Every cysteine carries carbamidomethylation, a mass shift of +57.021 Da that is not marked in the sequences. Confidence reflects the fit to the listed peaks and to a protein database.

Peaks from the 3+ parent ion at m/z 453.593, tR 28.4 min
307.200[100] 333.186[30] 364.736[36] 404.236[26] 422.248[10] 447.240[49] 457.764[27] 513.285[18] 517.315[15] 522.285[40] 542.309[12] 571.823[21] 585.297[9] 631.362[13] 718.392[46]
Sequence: HKLYVSNLAWK
P(correct): 99%
Elemental formula: C65H99N17O15
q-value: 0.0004
Residues whose order the peaks leave open: H1-Y4, W10-K11
Annotated peaks: 333.186 (y2); 404.236 (y3); 517.315 (y4); 542.309 (b4); 631.362 (y5); 718.392 (y6)

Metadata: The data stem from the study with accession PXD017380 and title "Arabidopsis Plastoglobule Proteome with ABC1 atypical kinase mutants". Taxon: Arabidopsis thaliana. The sample: strain: Col-0; time: 2.5 weeks growth; medium: soil, 16 hour photoperiod. enzyme=trypsin. Instrument: Q Exactive.